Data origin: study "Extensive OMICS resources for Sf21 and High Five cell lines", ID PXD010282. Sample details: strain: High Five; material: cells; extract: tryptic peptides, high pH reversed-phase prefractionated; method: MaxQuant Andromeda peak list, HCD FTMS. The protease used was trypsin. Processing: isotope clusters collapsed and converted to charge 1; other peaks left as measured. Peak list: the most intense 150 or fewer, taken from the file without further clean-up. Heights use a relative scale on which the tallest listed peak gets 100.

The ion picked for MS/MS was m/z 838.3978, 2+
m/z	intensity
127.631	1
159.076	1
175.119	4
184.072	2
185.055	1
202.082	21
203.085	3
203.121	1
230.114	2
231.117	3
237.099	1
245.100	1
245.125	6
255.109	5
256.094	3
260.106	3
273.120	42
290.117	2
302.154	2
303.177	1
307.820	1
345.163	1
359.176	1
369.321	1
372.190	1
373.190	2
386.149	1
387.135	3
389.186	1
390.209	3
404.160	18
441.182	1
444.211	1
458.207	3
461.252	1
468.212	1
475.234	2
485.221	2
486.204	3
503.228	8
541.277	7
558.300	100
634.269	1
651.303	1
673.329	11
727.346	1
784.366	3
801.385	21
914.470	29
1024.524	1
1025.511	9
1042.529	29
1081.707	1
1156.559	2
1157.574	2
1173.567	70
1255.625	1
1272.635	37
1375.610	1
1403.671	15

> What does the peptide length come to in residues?
Peptide length = 15 residues.

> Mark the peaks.
175.119 [y1]; 303.177 [y2]; 390.209 [y3]; 558.300 [y5]; 673.329 [y6]; 801.385 [y7]; 914.470 [y8]; 1042.529 [y9]; 1173.567 [y10]; 1272.635 [y11]; 1403.671 [y12]; 202.082 [b2]; 273.120 [b3]; 404.160 [b4]; 503.228 [b5]; 634.269 [b6]; 541.277 [y5-NH3]; 1024.524 [y9-H2O]; 184.072 [b2-H2O]; 185.055 [b2-NH3]; 255.109 [b3-H2O]; 256.094 [b3-NH3]; 386.149 [b4-H2O]; 387.135 [b4-NH3]; 485.221 [b5-H2O]; 486.204 [b5-NH3]; 245.125 [a3]; 475.234 [a5]; 159.076 [internal SA]; 203.085 [internal AM]; 203.121 [internal MV-CO]; 231.117 [internal MV]; 260.106 [internal MQ]; 290.117 [internal SAM]; 302.154 [internal AMV]; 359.176 [internal VMQ]; 373.190 [internal MQI]; 389.186 [internal SAMV]

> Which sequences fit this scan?
NSAMVMQIQDPASQR
How sure: secure
Could also be: none

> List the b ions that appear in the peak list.
b2, b3, b4, b5 and b6.

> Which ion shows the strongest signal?
Peak m/z 558.300 -> y5: the last 5 residues (PASQR), charge 1+.

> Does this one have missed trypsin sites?
No missed sites.

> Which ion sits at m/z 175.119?
That's y1 at m/z 175.119, in other words the last residue (R), charge 1+.